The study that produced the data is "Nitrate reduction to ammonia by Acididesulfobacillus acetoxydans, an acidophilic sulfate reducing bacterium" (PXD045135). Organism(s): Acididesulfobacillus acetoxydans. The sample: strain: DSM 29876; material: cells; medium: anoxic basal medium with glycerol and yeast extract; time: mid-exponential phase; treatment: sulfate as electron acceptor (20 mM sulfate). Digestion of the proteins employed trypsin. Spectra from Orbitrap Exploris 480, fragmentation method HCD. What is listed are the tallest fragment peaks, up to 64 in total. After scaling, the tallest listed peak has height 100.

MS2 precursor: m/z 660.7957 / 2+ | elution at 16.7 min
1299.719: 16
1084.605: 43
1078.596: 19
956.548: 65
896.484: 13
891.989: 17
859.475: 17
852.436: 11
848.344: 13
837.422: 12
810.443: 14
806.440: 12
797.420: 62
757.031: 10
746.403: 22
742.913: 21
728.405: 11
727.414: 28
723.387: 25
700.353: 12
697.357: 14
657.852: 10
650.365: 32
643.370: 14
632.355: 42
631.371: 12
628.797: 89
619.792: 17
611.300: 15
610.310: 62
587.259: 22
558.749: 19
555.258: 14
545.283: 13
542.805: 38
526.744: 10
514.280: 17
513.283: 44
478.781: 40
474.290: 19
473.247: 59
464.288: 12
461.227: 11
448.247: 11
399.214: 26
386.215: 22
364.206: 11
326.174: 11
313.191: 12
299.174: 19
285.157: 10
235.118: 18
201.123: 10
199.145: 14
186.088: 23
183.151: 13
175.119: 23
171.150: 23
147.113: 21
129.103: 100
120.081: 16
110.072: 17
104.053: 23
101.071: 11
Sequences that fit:
  FGMDM[+15.9949]IHSPNR [0.55]
  FGM[+15.9949]DMIHSPNR [0.40]
Positional isomers that this scan does not fully resolve.
Protein match: NADH-quinone oxidoreductase subunit G 2 (DEACI_0614, A0A8S0VWC8)
Location: 268-278
Species: Acididesulfobacillus acetoxydans
Observed mass: 1319.577 Da
Annotated peaks for the leading candidate:
104.053  immonium M
110.072  immonium H
120.081  immonium F
175.119  y1
386.215  y3
473.247  y4
555.258  y10-CH4SO++
558.749  y9++
587.259  y10++
610.310  y5
628.797  parent-CH4SO++
723.387  y6
848.344  b7